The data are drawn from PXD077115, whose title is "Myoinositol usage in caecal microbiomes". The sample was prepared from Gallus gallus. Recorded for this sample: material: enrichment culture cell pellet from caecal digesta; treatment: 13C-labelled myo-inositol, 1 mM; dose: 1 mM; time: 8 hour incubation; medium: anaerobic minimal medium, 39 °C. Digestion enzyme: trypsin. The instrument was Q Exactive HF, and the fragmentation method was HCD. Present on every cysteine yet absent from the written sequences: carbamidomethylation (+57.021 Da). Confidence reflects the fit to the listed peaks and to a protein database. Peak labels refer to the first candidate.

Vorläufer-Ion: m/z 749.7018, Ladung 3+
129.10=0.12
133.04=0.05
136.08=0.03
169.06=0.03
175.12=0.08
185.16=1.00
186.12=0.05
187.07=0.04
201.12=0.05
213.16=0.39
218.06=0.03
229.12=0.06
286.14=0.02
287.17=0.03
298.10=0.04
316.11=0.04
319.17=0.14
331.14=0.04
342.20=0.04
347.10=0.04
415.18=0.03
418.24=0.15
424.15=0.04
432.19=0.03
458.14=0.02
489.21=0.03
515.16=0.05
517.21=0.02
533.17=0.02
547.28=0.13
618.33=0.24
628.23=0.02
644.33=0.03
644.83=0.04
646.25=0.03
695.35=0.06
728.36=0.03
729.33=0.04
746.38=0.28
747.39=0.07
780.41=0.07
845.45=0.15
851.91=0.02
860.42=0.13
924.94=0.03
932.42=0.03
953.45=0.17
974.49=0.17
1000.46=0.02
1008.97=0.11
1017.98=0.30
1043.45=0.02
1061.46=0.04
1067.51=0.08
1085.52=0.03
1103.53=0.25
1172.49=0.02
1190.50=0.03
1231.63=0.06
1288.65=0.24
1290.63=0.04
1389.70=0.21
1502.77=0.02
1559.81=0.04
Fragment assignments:
  175.12 y1 +R
  319.17 y3 +GS
  418.24 y4 +V
  547.28 y5 +E
  618.33 y6 +A
  746.38 y7 +Q
  845.45 y8 +V
  974.49 y9 +E
  1103.53 y10 +E
  1231.63 y11 +K
  1288.65 y12 +G
  644.83 y12 2+
  1389.70 y13 +T
  695.35 y13 2+
  1502.77 y14 +L
  1559.81 y15 +G
  780.41 y15 2+
  860.42 y16 2+ +C
  924.94 y17 2+ +E
  953.45 y18 2+ +G
  1017.98 y19 2+ +E
  1067.51 y20 2+ +V
  213.16 b2 +IV
  342.20 b3 +E
  728.36 y7-H2O
  1085.52 y10-H2O
  851.91 y16-NH3 2+
  1008.97 y19-H2O 2+
  185.16 a2
  169.06 internal EG-H2O
  186.12 internal GK
  187.07 internal EG
  201.12 internal VE-CO
  218.06 internal CG
  229.12 internal VE
  286.14 internal VEG
  287.17 internal TGK
  298.10 internal EGE-H2O
  316.11 internal EGE
  331.14 internal CGL
  347.10 internal GEC
  432.19 internal CGLT
  133.04 immonium C(cam)
Rank 1: IVEGECGLTGKEEVQAEVGSR
ID confidence: secure, 99%
Calculated monoisotopic mass: 2246.0849 Da
Intensity explained: 87%
Bond coverage: 19 of 20
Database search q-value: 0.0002
Organism: Gallus gallus
Neutral mass: 2246.084 Da